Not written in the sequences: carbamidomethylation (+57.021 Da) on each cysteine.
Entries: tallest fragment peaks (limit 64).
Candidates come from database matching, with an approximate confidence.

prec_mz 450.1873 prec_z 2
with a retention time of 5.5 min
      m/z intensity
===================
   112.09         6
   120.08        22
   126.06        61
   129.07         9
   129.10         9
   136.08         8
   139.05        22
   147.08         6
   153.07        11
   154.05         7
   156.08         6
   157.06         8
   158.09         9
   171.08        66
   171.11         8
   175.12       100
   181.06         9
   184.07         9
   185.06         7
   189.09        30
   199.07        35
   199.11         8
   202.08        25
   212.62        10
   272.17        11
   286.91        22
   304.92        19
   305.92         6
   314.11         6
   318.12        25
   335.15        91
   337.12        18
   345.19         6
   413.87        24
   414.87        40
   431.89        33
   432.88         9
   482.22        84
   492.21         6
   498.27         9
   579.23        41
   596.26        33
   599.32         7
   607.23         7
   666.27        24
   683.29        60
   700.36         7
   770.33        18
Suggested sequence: ESSNFCR
Posterior probability: 99%
PTMs: only the fixed ones | Precursor mass error: -0.3 ppm | Intensity explained: 56% | Bonds covered: 6 of 6 | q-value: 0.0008 | From protein: Scleritin (I1VRM5) | Location: 71-77 | Observed mass: 898.360 Da | Residues the ladder does not order: none
Annotation:
* 112.09 = immonium R-NH3
* 120.08 = immonium F
* 158.09 = y1-NH3
* 175.12 = y1
* 184.07 = int. SN-H2O
* 189.09 = a2
* 199.07 = b2-H2O
* 202.08 = int. SN
* 318.12 = y2-NH3
* 335.15 = y2
* 482.22 = y3
* 579.23 = y4-NH3
* 596.26 = y4
* 666.27 = y5-NH3
* 683.29 = y5
* 770.33 = y6

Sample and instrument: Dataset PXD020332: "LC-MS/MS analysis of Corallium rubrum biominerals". Sample from Corallium rubrum. The sample: material: sclerites; extract: insoluble organic matrix (acetic acid insoluble); setting: aquarium-cultured colonies, 18 °C seawater. Proteolysis was carried out with trypsin. Instrument for these spectra: Q Exactive HF.